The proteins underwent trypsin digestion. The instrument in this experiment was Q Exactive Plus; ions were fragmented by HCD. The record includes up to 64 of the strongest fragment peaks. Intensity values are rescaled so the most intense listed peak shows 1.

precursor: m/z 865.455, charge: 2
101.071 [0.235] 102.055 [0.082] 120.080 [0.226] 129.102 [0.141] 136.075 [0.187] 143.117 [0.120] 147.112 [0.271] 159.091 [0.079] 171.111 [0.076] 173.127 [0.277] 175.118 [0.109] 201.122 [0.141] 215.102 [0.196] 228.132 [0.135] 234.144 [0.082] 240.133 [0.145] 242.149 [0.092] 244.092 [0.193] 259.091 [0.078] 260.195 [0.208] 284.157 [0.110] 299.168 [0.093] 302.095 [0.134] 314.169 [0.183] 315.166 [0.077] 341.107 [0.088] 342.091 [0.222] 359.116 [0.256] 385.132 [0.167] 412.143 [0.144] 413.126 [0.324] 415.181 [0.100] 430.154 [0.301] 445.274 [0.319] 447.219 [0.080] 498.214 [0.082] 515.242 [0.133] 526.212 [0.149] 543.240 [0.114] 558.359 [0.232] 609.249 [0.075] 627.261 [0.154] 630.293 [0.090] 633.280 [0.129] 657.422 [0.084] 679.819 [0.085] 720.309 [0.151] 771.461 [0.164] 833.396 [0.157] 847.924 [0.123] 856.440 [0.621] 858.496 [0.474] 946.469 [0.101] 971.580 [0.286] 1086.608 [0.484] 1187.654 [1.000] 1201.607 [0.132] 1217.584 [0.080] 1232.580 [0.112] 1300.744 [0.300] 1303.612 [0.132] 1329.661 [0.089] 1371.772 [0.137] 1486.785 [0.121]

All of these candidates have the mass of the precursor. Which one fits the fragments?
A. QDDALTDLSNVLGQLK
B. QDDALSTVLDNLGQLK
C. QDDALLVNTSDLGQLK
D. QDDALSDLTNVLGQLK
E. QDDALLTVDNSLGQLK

Choice A, QDDALTDLSNVLGQLK. Matched ions (b and y): 17 for A, 12 for B, 12 for C, 14 for D and 13 for E.

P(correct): 99%
Peak labels: 101.071 is a1, 129.102 is y1-H2O, 143.117 is int(LG-CO), 147.112 is y1, 171.111 is int(LG), 173.127 is int(LS-CO), 201.122 is int(LS), 242.149 is int(QL), 244.092 is b2, 260.195 is y2, 299.168 is int(LGQ), 302.095 is int(DDA), 315.166 is int(LSN), 341.107 is b3-H2O, 342.091 is b3-NH3, 359.116 is b3, 412.143 is b4-H2O, 413.126 is b4-NH3, 415.181 is int(DDAL), 430.154 is b4, 445.274 is y4, 515.242 is a5, 526.212 is b5-NH3, 543.240 is b5, 558.359 is y5, 627.261 is b6-NH3, 657.422 is y6, 771.461 is y7, 856.440 is prec-H2O++, 858.496 is y8, 971.580 is y9, 1086.608 is y10, 1187.654 is y11, 1300.744 is y12, 1371.772 is y13, 1486.785 is y14